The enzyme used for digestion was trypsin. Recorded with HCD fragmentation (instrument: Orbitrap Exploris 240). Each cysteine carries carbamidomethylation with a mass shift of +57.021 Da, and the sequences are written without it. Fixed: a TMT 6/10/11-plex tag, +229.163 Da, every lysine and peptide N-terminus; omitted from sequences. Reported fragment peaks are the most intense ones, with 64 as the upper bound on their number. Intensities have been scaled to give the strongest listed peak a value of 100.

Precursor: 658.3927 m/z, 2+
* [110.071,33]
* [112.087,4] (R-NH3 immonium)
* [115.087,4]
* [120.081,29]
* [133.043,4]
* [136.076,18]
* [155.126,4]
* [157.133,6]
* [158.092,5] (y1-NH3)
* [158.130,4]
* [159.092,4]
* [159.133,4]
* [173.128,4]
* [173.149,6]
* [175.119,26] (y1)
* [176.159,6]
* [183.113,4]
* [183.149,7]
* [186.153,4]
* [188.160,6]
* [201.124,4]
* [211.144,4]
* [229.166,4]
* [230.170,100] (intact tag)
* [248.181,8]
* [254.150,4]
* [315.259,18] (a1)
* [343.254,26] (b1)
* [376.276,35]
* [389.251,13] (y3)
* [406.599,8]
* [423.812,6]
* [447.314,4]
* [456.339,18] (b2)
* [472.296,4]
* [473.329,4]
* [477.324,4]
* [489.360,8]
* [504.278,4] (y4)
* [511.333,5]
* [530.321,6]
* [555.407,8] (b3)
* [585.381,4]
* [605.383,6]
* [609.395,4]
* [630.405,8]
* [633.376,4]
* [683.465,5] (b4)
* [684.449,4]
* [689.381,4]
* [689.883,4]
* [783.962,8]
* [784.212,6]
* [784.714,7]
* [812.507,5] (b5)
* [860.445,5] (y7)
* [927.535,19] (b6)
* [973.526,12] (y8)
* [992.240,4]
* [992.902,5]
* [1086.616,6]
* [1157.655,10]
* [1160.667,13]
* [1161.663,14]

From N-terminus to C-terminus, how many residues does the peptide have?
Number of residues: 9.

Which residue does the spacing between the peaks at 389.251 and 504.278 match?
That is a gap of 115.027, so it matches aspartate (D) (residue mass 115.027).

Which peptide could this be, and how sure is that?
LLVQEDLTR
Conf.: 99%
Other candidates: -

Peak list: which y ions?
y1, y3, y4, y7 and y8.